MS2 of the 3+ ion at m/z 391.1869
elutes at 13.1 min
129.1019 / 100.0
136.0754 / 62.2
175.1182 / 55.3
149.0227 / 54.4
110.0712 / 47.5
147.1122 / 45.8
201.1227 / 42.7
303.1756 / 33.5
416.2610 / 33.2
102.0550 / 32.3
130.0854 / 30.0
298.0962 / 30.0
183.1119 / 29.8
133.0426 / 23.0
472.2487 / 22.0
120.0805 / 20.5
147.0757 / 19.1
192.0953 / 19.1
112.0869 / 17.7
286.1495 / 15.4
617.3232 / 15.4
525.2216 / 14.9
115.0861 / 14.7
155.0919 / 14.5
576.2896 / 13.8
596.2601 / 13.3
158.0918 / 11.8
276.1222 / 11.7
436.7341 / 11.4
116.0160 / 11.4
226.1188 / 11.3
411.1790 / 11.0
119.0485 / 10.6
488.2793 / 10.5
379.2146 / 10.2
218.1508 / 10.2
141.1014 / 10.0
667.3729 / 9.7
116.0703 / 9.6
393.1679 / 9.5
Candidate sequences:
#1 HC[Carbamidomethyl]LNAC[Carbamidomethyl]IQR	0.99
Modifications: carbamidomethylation on C2 and carbamidomethylation on C6 | Calculated monoisotopic mass: 1170.5386 Da | Mass error: +0.2 ppm | Share of listed intensity explained: 34% | Organism: Homo sapiens | Precursor neutral mass: 1170.539 Da | Residues the ladder does not order: H1-C2
Annotation:
175.12	y1
110.07	Imm-H
303.18	y2
416.26	y3
298.10	b2
133.04	Imm-C(cam)
112.09	Imm-R-NH3
286.15	y2-NH3
525.22	b4
576.29	y4
596.26	b5
158.09	y1-NH3
411.18	b3
393.17	b3-H2O

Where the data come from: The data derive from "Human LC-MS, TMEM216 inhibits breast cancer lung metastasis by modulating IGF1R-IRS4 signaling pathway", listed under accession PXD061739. The biological material was derived from Homo sapiens. The sample: strain: 293FT; material: cells; genotype: Flag-TMEM216 expression; treatment: Flag pull-down, bait TMEM216; extract: anti-Flag affinity eluate, SDS-PAGE gel band. Digested with trypsin. Spectra were recorded on Q Exactive using HCD fragmentation.